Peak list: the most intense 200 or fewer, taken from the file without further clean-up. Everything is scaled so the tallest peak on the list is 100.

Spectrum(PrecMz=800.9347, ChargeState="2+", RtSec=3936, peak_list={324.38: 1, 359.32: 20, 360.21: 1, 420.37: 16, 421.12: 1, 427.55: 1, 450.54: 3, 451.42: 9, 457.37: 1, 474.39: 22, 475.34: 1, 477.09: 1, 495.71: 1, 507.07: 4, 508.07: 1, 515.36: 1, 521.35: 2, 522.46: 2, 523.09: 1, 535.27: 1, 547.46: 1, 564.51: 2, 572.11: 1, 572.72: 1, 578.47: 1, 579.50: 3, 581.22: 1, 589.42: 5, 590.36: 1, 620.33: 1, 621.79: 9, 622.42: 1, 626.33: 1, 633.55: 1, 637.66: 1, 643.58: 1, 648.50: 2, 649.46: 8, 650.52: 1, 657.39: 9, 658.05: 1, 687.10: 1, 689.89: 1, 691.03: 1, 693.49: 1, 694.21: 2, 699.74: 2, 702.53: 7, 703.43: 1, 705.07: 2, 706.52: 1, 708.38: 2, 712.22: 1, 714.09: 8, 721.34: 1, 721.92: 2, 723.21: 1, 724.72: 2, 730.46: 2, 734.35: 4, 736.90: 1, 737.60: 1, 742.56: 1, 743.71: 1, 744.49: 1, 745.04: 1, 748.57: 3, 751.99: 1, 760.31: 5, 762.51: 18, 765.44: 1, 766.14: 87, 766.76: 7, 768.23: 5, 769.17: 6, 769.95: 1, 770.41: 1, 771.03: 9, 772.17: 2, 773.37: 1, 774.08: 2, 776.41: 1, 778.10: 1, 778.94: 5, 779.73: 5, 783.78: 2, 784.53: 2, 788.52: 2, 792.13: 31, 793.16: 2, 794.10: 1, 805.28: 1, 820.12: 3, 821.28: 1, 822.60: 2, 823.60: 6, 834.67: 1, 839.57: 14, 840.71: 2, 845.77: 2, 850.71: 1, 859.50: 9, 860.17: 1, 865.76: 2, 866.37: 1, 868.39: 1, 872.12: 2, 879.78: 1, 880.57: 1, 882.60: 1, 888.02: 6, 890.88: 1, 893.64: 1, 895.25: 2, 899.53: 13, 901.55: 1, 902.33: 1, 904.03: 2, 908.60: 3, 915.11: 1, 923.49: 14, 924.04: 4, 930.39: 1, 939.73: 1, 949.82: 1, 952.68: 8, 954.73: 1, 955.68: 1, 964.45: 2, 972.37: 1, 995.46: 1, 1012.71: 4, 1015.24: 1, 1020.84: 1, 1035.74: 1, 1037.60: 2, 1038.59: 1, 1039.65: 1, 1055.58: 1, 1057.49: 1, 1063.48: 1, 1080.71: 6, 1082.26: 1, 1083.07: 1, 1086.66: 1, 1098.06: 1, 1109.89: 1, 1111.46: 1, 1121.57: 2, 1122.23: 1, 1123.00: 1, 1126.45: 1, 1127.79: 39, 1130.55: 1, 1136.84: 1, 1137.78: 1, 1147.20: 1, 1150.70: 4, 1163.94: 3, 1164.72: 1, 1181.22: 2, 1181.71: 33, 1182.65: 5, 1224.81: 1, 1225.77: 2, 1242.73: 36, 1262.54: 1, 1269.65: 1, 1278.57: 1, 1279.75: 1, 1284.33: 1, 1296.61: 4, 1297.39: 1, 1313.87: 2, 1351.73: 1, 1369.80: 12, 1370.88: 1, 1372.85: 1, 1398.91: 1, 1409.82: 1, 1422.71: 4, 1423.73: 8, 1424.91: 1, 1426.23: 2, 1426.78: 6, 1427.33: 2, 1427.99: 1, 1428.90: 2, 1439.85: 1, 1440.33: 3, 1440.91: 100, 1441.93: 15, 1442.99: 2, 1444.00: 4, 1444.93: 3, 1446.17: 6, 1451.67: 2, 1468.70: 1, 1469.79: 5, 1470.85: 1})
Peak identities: {"359.32": "y3", "474.39": "y4", "589.42": "y5", "702.53": "y6", "839.57": "y7", "952.68": "y8", "1080.71": "y9", "1181.71": "y10", "420.37": "b1", "521.35": "b2", "649.46": "b3", "762.51": "b4", "899.53": "b5", "1012.71": "b6", "1127.79": "b7", "1242.73": "b8", "621.79": "b8^2+", "1313.87": "b9", "657.39": "b9^2+", "1426.78": "b10", "822.60": "y7-NH3", "792.13": "parent-H2O^2+", "360.21": "y3 13C", "475.34": "y4 13C", "590.36": "y5 13C", "650.52": "b3 13C", "703.43": "y6 13C", "840.71": "y7 13C", "1182.65": "y10 13C"}
Peptide call: [+304.2071]-DTQLHLDDALR, probability 0.99
Precursor mass error: +0.5 ppm; Intensity explained: 37%; Bond coverage: 10 of 10; Order not shown by the fragments: none

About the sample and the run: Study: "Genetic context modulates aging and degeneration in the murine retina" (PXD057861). The sample comes from Mus musculus. The digest was prepared with trypsin. Measured on Orbitrap Eclipse (CID). Fragment tolerance: 0.5 m/z.